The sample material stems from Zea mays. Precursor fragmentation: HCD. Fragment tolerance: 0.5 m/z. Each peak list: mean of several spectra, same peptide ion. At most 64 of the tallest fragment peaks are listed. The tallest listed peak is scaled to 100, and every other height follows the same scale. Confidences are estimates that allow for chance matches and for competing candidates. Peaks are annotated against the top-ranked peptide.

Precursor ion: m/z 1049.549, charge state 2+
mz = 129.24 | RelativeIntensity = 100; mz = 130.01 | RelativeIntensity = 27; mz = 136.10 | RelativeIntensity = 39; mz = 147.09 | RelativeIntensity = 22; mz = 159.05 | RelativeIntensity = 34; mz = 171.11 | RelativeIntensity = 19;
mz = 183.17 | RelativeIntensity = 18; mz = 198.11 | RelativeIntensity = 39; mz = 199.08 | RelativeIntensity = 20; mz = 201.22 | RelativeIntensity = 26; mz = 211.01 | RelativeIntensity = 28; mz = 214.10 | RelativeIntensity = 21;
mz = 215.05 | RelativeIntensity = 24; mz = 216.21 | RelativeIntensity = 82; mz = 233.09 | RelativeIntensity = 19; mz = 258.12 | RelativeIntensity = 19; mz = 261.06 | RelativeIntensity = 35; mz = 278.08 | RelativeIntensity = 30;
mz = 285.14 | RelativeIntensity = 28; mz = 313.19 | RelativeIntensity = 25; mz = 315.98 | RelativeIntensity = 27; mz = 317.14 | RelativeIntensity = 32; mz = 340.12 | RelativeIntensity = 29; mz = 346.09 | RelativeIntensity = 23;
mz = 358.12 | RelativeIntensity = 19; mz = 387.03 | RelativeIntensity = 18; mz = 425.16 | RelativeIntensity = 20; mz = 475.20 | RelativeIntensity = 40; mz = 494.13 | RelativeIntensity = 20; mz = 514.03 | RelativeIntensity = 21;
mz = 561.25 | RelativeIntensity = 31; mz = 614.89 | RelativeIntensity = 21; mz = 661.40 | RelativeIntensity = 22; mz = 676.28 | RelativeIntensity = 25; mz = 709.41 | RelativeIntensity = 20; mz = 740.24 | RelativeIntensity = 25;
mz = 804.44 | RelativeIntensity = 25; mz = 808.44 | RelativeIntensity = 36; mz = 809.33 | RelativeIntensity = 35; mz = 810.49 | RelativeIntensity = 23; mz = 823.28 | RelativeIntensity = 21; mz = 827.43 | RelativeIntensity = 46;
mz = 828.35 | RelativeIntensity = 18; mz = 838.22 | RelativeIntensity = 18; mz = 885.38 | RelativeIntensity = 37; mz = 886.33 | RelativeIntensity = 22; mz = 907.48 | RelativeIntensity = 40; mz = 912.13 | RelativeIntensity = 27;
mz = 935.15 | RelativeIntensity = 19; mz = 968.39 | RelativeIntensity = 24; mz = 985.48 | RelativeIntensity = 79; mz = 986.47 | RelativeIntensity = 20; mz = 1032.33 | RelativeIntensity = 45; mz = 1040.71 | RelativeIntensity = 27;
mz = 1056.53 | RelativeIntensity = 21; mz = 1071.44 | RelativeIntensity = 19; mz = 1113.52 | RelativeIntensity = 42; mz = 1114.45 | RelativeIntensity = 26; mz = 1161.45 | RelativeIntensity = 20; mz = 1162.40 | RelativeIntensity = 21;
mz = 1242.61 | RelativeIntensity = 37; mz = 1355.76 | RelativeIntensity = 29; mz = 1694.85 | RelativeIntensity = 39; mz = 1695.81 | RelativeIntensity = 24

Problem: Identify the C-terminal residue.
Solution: Lysine (K).

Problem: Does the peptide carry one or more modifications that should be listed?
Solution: No reportable modification.

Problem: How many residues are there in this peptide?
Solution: Residue count: 20.

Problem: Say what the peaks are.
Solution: 147.09 is y1; 317.14 is y3; 561.25 is y5; 676.28 is y6; 1056.53 is y10; 1113.52 is y11; 1242.61 is y12; 1355.76 is y13; 1694.85 is y16; 912.13 is y17++; 171.11 is b2-H2O; 258.12 is b3-H2O; 387.03 is b4-NH3; 968.39 is b9-NH3 or y9-NH3; 985.48 is y9 or b9; 1040.71 is p-H2O++; 1114.45 is y11 isotope; 1695.81 is y16 isotope

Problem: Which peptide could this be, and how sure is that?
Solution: STSKPIEIEGAPLVDEDGLK
Confidence: confident, 99%

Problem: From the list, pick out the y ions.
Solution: y1, y3, y5, y6, y10, y11, y12, y13, y16 and y17.

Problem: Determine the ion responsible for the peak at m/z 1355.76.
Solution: m/z 1355.76: y13, the last 13 residues (IEGAPLVDEDGLK), charge 1+.